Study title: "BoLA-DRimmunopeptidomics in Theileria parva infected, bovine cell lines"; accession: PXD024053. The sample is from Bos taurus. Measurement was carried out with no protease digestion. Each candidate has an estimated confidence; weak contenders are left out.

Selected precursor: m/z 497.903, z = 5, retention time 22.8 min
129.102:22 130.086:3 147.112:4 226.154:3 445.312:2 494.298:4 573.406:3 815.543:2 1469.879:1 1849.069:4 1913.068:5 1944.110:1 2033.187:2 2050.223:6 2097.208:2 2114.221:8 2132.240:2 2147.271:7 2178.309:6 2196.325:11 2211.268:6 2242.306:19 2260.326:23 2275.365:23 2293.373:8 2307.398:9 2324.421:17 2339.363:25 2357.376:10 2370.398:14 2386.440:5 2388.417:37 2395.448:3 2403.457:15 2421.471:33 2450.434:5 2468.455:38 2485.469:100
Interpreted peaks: {"precursor": 2485.47, "y19": 2388.42, "b19": 2339.36, "y18": 2260.33, "b19-CH4SO": 2275.37, "y1-H2O": 129.10, "y19-CH4SO": 2324.42, "y18-CH4SO": 2196.33, "b18-CH4SO": 2147.27, "b18": 2211.27, "b15": 1913.07, "y1": 147.11, "precursor-H2O^5": 494.30, "b15-CH4SO": 1849.07, "y5": 573.41, "b2": 226.15, "y1-NH3": 130.09, "y4": 445.31, "y7": 815.54, "b12-CH4SO": 1469.88}
Best match: PKFLRNM(+15.99)RFAKKHNKKGLKK [high, 90%]
Elemental formula: C113H193N37O24S | Bonds covered: 7 of 19 | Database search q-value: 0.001 | Neutral mass: 2484.479 Da | Residues the ladder does not order: F3-H13, N14-K15, G17-L18